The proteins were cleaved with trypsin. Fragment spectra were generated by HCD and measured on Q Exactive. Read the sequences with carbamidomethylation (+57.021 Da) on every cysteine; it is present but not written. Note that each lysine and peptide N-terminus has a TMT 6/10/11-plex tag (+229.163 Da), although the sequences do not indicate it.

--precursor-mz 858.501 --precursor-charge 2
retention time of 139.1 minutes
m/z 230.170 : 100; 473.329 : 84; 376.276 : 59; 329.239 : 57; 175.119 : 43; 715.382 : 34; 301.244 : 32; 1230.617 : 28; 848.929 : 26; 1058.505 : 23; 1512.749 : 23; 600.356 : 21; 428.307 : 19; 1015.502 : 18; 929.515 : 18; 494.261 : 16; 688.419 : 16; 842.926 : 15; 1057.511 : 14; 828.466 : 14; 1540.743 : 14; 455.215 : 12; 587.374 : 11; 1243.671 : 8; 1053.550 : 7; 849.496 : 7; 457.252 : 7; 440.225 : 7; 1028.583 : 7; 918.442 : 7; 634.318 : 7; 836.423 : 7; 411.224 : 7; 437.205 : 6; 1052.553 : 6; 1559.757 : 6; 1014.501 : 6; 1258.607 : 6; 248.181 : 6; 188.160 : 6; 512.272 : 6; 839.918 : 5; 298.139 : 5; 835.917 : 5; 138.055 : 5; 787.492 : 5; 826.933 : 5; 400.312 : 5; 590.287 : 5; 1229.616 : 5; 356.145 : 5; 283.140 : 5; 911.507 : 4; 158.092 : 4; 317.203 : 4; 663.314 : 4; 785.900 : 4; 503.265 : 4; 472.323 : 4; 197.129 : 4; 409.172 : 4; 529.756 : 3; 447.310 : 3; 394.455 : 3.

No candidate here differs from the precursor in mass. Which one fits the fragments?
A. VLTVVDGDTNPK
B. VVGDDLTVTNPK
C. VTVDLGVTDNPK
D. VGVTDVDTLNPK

B
Count the b and y ions that match: 7 for A, 13 for B, 5 for C and 5 for D.

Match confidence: 99%
Ion assignments:
- intact tag, 230.170
- a1, 301.244
- b1, 329.239
- y1, 376.276
- a2, 400.312
- b2, 428.307
- y2, 473.329
- y3, 587.374
- b4, 600.356
- y4, 688.419
- b5, 715.382
- y5, 787.492
- b6, 828.466
- precursor-H2O^2+, 849.496
- b7-H2O, 911.507
- b7, 929.515
- b8, 1028.583
- b10, 1243.671